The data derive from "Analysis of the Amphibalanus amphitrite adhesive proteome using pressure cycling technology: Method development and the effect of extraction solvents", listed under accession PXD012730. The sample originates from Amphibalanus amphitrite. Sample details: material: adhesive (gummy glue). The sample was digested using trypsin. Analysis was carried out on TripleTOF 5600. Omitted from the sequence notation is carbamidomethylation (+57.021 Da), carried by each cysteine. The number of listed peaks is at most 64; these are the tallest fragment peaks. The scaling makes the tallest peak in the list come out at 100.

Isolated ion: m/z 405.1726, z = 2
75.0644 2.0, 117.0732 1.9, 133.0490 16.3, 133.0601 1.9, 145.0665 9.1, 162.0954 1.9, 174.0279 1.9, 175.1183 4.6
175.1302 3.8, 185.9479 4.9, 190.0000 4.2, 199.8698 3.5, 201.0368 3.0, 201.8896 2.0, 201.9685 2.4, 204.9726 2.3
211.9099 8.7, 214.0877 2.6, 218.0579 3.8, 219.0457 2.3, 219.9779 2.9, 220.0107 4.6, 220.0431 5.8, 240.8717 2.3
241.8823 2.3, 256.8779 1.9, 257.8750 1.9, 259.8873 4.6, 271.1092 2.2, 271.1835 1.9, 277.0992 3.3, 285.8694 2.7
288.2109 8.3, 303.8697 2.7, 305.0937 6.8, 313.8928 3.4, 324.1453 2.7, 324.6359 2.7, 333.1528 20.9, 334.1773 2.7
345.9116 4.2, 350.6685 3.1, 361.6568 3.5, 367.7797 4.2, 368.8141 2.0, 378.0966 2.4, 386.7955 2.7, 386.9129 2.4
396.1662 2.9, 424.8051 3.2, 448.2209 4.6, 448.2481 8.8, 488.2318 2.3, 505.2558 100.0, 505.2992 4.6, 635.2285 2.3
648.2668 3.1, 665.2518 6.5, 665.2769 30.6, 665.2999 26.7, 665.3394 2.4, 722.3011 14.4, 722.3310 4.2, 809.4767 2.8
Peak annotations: 175.1183 = y1 +R, 288.2109 = y2 +L, 448.2209 = y3 +C, 505.2558 = y4 +G, 665.2769 = y5 +C, 333.1528 = y5++, 722.3011 = y6 +G, 361.6568 = y6++, 145.0665 = b2 +SG, 305.0937 = b3 +C, 635.2285 = b6 +GCL, 271.1835 = y2-NH3, 488.2318 = y4-NH3, 648.2668 = y5-NH3, 324.6359 = y5-NH3++, 277.0992 = a3, 396.1662 = prec-H2O++, 218.0579 = internal GC, 378.0966 = internal CGC
Best hit: SGCGCLR, probability 99%
Molecular formula: C29H52N12O11S2
Error: -1.7 ppm
Intensity explained: 55%
Bonds covered: 6 of 6